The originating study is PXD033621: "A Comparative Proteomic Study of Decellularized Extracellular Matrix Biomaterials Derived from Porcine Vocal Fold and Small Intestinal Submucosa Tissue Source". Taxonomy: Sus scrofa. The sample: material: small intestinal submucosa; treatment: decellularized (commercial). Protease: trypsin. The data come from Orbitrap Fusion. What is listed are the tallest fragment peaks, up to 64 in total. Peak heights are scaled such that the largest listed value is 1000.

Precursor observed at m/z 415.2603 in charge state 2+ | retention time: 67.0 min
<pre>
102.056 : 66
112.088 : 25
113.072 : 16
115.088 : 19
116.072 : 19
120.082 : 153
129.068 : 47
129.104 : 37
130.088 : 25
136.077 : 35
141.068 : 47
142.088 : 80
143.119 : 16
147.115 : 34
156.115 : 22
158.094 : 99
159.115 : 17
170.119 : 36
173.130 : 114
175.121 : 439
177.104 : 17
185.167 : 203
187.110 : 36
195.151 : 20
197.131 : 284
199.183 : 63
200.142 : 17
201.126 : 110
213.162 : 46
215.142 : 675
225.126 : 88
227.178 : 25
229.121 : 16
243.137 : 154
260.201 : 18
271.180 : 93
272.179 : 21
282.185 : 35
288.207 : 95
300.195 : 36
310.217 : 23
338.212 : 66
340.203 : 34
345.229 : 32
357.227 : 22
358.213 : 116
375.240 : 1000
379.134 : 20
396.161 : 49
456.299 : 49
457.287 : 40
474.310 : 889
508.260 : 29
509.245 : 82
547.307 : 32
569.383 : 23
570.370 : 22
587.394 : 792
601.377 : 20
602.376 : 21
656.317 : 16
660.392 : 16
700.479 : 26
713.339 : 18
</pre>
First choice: ELLVSLR (confidence 0.99)
Mods: none | Theoretical neutral mass: 828.5069 Da | Mass error: -1.0 ppm | Explained intensity: 80% | Observed mass: 828.506 Da
Interpreted peaks: a1 (102.056), imm. R-NH3 (112.088), y1-NH3 (158.094), internal VS-CO (159.115), internal SL-CO (173.130), y1 (175.121), internal LV-CO (185.167), internal VS (187.110), internal LL-CO (199.183), internal SL (201.126), internal LV (213.162), a2 (215.142), b2-H2O (225.126), internal LL (227.178), b2 (243.137), y2-NH3 (271.180), internal LVS-H2O (282.185), y2 (288.207), internal LVS (300.195), b3-H2O (338.212), y3-H2O (357.227), y3-NH3 (358.213), y3 (375.240), y4-H2O (456.299), y4-NH3 (457.287), y4 (474.310), y5-H2O (569.383), y5-NH3 (570.370), y5 (587.394), y6 (700.479)